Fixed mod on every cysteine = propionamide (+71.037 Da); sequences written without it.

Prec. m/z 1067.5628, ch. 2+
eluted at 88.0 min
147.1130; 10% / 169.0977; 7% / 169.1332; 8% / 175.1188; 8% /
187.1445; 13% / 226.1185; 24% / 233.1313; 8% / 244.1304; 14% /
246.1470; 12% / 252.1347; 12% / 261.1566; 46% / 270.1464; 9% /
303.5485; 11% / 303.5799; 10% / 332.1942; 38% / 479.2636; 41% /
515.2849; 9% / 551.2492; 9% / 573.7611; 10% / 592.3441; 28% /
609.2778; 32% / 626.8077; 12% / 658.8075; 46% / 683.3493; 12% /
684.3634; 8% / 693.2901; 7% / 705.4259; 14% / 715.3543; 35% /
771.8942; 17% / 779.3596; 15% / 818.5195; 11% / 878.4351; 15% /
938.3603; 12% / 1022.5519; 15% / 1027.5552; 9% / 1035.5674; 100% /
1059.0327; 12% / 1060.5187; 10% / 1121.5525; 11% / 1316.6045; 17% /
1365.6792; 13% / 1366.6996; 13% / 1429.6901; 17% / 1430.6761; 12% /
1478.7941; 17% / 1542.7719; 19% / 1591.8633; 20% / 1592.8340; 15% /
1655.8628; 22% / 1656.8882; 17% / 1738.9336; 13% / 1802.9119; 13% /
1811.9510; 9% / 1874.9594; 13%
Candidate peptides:
1. M[Oxidation]LQEDELRDAVLLLFANK (99%)
Elemental formula: C94H156N24O30S
Calculated mass: 2133.1140 Da
Precursor error: -1.4 ppm
From protein: ADP-ribosylation factor 4 (ARF4, Q3SZF2)
Taxon: Bos taurus
Precursor neutral mass: 2133.111 Da
Explained peaks: parent-CH4SO^2+ = 1035.5674 | b11^2+ = 658.8075 | y2 = 261.1566 | y4 = 479.2636 | y3 = 332.1942 | b12^2+ = 715.3543 | b10^2+ = 609.2778 | y5 = 592.3441 | b14 = 1655.8628 | b14-CH4SO = 1591.8633 | b13 = 1542.7719 | b11 = 1316.6045 | b13^2+ = 771.8942 | b12 = 1429.6901 | y6 = 705.4259 | y2-NH3 = 244.1304 | b15 = 1802.9119 | b15-CH4SO = 1738.9336 | parent-NH3^2+ = 1059.0327 | y7 = 818.5195 | b9^2+ = 573.7611 | y1 = 147.1130 | a2 = 233.1313

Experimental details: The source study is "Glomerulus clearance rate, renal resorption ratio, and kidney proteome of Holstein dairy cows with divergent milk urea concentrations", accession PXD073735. Organism(s): Bos taurus. Sample details: strain: German Holstein; material: kidney cortex and medulla; medium: total mixed ration, 15% crude protein. enzyme=trypsin. Acquired on Q Exactive HF.